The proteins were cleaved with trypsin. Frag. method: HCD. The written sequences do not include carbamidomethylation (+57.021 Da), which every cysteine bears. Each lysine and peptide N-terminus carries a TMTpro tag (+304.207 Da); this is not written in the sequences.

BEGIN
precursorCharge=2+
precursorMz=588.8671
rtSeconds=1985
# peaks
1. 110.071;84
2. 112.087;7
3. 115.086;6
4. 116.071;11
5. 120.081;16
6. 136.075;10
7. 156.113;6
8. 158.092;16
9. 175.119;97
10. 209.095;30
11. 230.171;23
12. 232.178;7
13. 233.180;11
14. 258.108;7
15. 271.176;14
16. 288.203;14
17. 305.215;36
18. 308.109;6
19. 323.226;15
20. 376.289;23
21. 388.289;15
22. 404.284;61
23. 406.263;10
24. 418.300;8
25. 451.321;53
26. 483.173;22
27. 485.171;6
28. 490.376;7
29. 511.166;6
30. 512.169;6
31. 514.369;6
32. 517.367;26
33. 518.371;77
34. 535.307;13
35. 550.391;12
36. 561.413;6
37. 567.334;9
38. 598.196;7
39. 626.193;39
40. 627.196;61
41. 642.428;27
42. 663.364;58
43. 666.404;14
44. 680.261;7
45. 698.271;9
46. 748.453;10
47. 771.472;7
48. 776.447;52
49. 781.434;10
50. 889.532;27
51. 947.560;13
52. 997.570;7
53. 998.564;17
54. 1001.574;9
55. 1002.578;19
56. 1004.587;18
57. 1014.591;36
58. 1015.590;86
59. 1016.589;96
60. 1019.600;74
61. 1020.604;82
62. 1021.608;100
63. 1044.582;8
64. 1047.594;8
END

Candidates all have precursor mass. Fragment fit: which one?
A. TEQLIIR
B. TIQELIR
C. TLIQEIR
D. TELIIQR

A fits best.

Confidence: 99%
Fragment annotation: {"175.119": "y(1)", "288.203": "y(2)", "514.369": "y(4)", "642.428": "y(5)", "771.472": "y(6)", "406.263": "b(1)", "535.307": "b(2)", "663.364": "b(3)", "776.447": "b(4)", "889.532": "b(5)", "158.092": "y(1)-NH3", "271.176": "y(2)-NH3", "748.453": "a(4)", "112.087": "imm R-NH3", "305.215": "cleaved tag"}